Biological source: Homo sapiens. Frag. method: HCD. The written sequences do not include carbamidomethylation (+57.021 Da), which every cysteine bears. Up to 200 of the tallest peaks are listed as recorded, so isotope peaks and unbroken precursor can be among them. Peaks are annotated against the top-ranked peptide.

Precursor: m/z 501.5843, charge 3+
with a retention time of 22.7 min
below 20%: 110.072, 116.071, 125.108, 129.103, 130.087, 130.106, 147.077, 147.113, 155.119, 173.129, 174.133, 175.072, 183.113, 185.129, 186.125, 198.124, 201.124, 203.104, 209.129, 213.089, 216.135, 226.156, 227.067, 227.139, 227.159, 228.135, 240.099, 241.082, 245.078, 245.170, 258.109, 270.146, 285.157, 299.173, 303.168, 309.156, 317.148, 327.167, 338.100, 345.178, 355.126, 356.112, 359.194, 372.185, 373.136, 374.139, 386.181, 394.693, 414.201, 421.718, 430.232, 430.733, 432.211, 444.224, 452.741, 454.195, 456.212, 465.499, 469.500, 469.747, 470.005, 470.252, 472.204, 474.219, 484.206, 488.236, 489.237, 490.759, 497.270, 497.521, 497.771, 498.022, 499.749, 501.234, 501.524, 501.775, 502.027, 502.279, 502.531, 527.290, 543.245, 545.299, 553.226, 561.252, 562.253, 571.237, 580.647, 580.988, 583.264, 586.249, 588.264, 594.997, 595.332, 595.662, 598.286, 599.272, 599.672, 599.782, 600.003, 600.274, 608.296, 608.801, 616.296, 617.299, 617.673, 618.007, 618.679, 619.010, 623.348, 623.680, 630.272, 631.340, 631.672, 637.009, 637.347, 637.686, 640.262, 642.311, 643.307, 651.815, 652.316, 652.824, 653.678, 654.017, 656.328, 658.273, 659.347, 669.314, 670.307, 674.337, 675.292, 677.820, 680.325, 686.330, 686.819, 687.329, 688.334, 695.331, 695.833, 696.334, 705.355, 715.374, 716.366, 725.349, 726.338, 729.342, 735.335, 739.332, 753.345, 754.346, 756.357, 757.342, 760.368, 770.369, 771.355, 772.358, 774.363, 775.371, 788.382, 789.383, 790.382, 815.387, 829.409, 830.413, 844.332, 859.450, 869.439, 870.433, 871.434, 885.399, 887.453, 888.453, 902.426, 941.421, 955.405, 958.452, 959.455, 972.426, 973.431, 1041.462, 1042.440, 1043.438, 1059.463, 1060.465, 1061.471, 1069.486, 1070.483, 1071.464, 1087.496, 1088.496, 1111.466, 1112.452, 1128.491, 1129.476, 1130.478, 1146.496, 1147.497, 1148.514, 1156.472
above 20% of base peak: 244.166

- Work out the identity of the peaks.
  147.11 is y1 +K; 244.17 is y2 +P; 359.19 is y3 +D; 488.24 is y4 +E; 616.30 is y5 +Q; 829.41 is y7 +NV; 958.45 is y8 +E; 1087.50 is y9 +E; 608.30 is y10++ +K; 651.82 is y11++ +S; 695.33 is y12++ +S; 201.12 is b2 +LS; 545.30 is b5 +SKE; 674.34 is b6 +E; 788.38 is b7 +N; 394.69 is b7++; 887.45 is b8 +V; 444.22 is b8++; 129.10 is y1-H2O; 130.09 is y1-NH3; 226.16 is y2-H2O; 227.14 is y2-NH3; 598.29 is y5-H2O; 599.27 is y5-NH3; 941.42 is y8-NH3; 1069.49 is y9-H2O; 599.78 is y10-NH3++; 643.31 is y11-NH3++; 686.33 is y12-H2O++; 686.82 is y12-NH3++; 183.11 is b2-H2O; 270.15 is b3-H2O; 527.29 is b5-H2O; 656.33 is b6-H2O; 770.37 is b7-H2O; 771.36 is b7-NH3; 386.18 is b7-NH3++; 869.44 is b8-H2O; 499.75 is b9-NH3++; 670.31 is b12-NH3++; 173.13 is a2; 859.45 is a8; 147.08 is int. SS-CO; 175.07 is int. SS; 198.12 is int. SK-H2O; 213.09 is int. DP; 216.14 is int. SK; 227.07 is int. ED-H2O; 228.14 is int. VQ; 240.10 is int. QE-H2O; 245.08 is int. ED; 258.11 is int. QE; 285.16 is int. SSK-H2O; 303.17 is int. SSK; 327.17 is int. SKE-H2O; 345.18 is int. SKE; 355.13 is int. EEN-H2O; 373.14 is int. EEN; 432.21 is int. SSKE; 472.20 is int. EENV; 474.22 is int. SKEE; 501.23 is int. KEEN; 130.11 is y1-H2O M+1; 174.13 is a2 M+1; 227.16 is y2-H2O M+1; 245.17 is y2 M+1; 374.14 is int. EEN M+1; 489.24 is y4 M+1; 608.80 is y10++ M+1; 617.30 is y5 M+1; 652.32 is y11++ M+1; 652.82 is y11++ M+2; 695.83 is y12++ M+1; 696.33 is y12++ M+2; 772.36 is b7-NH3 M+1; 789.38 is b7 M+1; 790.38 is b7 M+2; 830.41 is y7 M+1; 888.45 is b8 M+1; 959.46 is y8 M+1; 1088.50 is y9 M+1

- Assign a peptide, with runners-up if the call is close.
  - LSSKEENVQEDPK | 99%

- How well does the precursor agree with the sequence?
  The error is +3.4 ppm relative to the theoretical m/z of 501.5826.

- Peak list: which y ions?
  y1, y2, y3, y4, y5, y7, y8, y9, y10, y11 and y12.